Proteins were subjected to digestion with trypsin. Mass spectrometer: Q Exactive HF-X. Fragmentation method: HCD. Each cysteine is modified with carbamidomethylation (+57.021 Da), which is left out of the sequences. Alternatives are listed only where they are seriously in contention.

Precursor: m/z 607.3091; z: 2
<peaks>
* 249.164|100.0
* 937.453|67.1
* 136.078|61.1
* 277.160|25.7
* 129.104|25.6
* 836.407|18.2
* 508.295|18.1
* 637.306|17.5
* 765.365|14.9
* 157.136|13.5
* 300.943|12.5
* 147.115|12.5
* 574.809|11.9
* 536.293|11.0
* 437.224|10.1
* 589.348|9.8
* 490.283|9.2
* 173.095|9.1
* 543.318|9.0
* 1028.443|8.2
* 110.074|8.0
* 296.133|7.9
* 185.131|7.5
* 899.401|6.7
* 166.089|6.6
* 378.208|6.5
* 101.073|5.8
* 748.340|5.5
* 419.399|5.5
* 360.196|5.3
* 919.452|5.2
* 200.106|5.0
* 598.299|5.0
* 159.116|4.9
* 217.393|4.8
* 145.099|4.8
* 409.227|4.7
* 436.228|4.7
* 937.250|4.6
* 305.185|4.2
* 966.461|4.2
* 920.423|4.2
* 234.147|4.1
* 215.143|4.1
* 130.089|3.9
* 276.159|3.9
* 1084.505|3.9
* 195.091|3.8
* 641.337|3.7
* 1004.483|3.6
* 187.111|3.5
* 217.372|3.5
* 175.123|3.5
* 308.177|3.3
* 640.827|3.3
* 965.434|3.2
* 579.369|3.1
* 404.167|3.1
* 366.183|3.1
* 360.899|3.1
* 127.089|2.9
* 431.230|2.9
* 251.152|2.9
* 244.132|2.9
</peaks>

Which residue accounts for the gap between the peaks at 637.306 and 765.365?
Between the peaks lies a gap of 128.059, matching glutamine (Q), for which the residue mass is 128.059.

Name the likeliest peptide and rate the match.
  YITAQSNMASK, probability 99%

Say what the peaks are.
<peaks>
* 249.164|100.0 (a2)
* 937.453|67.1 (y9)
* 136.078|61.1 (imm. Y)
* 277.160|25.7 (b2)
* 129.104|25.6 (y1-H2O)
* 836.407|18.2 (y8)
* 508.295|18.1 (?)
* 637.306|17.5 (y6)
* 765.365|14.9 (y7)
* 157.136|13.5 (?)
* 300.943|12.5 (?)
* 147.115|12.5 (y1)
* 574.809|11.9 (?)
* 536.293|11.0 (?)
* 437.224|10.1 (?)
* 589.348|9.8 (?)
* 490.283|9.2 (?)
* 173.095|9.1 (internal-TA)
* 543.318|9.0 (?)
* 1028.443|8.2 (?)
* 110.074|8.0 (?)
* 296.133|7.9 (?)
* 185.131|7.5 (?)
* 899.401|6.7 (?)
* 166.089|6.6 (?)
* 378.208|6.5 (b3)
* 101.073|5.8 (imm. Q)
* 748.340|5.5 (y7-NH3)
* 419.399|5.5 (?)
* 360.196|5.3 (b3-H2O)
* 919.452|5.2 (y9-H2O)
* 200.106|5.0 (internal-AQ)
* 598.299|5.0 (prec-H2O++)
* 159.116|4.9 (?)
* 217.393|4.8 (?)
* 145.099|4.8 (internal-TA-CO)
* 409.227|4.7 (?)
* 436.228|4.7 (y4)
* 937.250|4.6 (?)
* 305.185|4.2 (y3)
* 966.461|4.2 (?)
* 920.423|4.2 (y9-NH3)
* 234.147|4.1 (y2)
* 215.143|4.1 (internal-IT)
* 130.089|3.9 (y1-NH3)
* 276.159|3.9 (?)
* 1084.505|3.9 (?)
* 195.091|3.8 (?)
* 641.337|3.7 (?)
* 1004.483|3.6 (?)
* 187.111|3.5 (?)
* 217.372|3.5 (?)
* 175.123|3.5 (?)
* 308.177|3.3 (?)
* 640.827|3.3 (?)
* 965.434|3.2 (?)
* 579.369|3.1 (?)
* 404.167|3.1 (internal-SNMA)
* 366.183|3.1 (?)
* 360.899|3.1 (?)
* 127.089|2.9 (?)
* 431.230|2.9 (b4-H2O)
* 251.152|2.9 (?)
* 244.132|2.9 (?)
</peaks>

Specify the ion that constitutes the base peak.
The identity of the m/z 249.164 peak is a2: the first 2 residues (YI), charge 1+, minus CO.

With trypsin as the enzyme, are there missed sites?
No.

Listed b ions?
b2 and b3.